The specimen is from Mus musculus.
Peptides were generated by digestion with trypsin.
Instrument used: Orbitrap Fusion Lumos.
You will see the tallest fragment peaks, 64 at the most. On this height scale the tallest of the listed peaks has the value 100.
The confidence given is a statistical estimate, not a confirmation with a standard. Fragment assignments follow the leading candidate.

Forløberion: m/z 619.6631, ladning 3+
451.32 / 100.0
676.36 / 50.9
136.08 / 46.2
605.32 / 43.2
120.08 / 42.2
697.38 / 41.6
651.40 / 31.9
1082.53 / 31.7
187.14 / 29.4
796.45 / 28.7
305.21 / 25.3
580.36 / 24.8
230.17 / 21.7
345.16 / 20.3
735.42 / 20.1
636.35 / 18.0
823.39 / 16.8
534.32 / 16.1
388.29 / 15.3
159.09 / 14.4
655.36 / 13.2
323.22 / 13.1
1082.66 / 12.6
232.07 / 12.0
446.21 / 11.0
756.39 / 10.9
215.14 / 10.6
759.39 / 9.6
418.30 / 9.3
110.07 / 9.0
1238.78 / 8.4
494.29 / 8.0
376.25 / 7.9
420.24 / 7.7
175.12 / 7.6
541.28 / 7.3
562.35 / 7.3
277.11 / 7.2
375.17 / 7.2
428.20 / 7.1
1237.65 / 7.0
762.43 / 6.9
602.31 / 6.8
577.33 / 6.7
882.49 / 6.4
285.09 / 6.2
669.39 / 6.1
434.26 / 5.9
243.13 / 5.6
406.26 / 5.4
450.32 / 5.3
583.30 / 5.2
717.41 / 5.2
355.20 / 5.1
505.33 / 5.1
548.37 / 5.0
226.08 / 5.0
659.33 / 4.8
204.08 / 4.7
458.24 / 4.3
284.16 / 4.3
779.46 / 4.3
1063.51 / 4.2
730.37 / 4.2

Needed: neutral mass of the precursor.
By the relation M = (m/z − 1.00728) × 3, M is 1855.967 Da.

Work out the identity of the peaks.
y1: 451.32
y2: 580.36
y3: 651.40
y4: 779.46
b2: 215.14
b3: 375.17
b4: 446.21
y2-H2O: 562.35
y4-NH3: 762.43
y9-H2O(2+): 697.38
b4-H2O: 428.20
b5-H2O: 541.28
a2: 187.14
int. IC[Carbamidomethyl]A: 345.16
int. IC[Carbamidomethyl]AI: 458.24
Y immonium: 136.08
cleaved tag: 305.21

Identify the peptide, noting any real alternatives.
#1 TIC[Carbamidomethyl]AILENYQAEK[TMTpro], probability 99%